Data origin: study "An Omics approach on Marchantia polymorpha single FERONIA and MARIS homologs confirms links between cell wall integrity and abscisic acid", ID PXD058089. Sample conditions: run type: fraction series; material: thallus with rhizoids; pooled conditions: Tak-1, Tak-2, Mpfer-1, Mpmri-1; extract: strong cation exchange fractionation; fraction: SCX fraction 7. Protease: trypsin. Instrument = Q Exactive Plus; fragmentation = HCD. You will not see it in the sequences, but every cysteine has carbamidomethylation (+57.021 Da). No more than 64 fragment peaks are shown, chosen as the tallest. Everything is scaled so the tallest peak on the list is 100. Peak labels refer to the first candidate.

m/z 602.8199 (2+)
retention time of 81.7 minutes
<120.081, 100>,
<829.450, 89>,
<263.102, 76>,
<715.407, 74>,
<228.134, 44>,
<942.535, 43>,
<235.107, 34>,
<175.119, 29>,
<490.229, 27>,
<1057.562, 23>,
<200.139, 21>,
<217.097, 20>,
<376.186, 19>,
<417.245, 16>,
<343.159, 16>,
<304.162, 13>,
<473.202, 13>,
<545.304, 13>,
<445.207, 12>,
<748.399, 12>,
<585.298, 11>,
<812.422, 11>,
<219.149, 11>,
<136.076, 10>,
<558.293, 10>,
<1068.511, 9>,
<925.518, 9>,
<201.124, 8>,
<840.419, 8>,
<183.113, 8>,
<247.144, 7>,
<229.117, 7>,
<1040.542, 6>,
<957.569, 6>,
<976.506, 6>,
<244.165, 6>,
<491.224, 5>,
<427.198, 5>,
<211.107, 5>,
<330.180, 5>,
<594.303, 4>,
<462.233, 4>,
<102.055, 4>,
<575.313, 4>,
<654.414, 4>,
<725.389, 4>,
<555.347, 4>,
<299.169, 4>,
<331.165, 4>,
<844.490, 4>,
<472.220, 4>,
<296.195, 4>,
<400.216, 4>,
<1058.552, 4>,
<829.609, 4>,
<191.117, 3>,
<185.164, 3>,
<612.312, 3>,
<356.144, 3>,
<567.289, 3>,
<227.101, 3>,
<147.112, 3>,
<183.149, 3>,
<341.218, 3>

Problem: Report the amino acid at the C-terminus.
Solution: Arginine, R.

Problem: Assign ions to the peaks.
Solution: immonium E at 102.055, immonium F at 120.081, y1 at 175.119, LN-28 internal at 200.139, DL-28 internal at 201.124, LN internal at 228.134, DL internal at 229.117, a2 at 235.107, b2 at 263.102, IGQ internal at 299.169, y2 at 304.162, LNI internal at 341.218, DLN internal at 343.159, b3 at 376.186, y3-17 at 400.216, y3 at 417.245, a4 at 462.233, b4-18 at 472.220, b4-17 at 473.202, b4 at 490.229, y4 at 545.304, b5-18 at 585.298, prec-17^2 at 594.303, y6 at 715.407, y7-17 at 812.422, y7 at 829.450, y8 at 942.535, y9-17 at 1040.542, y9 at 1057.562

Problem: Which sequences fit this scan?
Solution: FDLNIGQLER (very strong, 99%)

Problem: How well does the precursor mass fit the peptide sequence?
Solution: Taking 602.8197 as the calculated m/z, the error equals +0.4 ppm.

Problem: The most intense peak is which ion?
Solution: The signal at m/z 120.081 is annotated immonium F: the immonium ion of phenylalanine.

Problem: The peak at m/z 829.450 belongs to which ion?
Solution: m/z 829.450 represents y7, namely the last 7 residues (NIGQLER), charge 1+.